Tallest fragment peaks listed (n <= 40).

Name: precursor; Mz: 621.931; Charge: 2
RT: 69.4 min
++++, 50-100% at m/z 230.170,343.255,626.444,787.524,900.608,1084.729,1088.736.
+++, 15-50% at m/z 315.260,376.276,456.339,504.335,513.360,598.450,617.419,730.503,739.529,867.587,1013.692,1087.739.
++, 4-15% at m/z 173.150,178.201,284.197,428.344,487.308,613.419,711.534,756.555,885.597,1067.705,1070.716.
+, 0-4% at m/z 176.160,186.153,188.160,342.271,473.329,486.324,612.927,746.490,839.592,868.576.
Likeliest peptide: (+229.16)-LLGLLQK(+229.16)
Confidence in the match: good
Could also be: none found
Mods: a TMT 6/10/11-plex tag on the N-terminus and a TMT 6/10/11-plex tag on K7 | Chemical formula: C53[13C]8H109N11[15N]2O13 | Calculated mass: 1241.8477 Da | Intensity explained: 74% | Neutral mass: 1241.847 Da | Stretches of unproven order: none
Ions assigned:
376.276  y1
504.335  y2
617.419  y3
730.503  y4
787.524  y5
900.608  y6
343.255  b1
456.339  b2
513.360  b3
626.444  b4
739.529  b5
867.587  b6
486.324  y2-18
487.308  y2-17
315.260  a1
428.344  a2
598.450  a4
711.534  a5
839.592  a6
612.927  precursor-18^2+
613.419  precursor-17^2+
284.197  int. LGL
230.170  tag ion

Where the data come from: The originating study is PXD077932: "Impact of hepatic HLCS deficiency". Sample organism: Mus musculus. Experimental condition: run type: fraction series; material: liver; genotype: Hlcs floxed; time: 24 h fasted; tmt mix: eGFP-injected control and iCre-injected Hlcs liver knockout; fraction: 23. The digesting enzyme was trypsin. The instrument in this experiment was Orbitrap Fusion Lumos; ions were fragmented by HCD.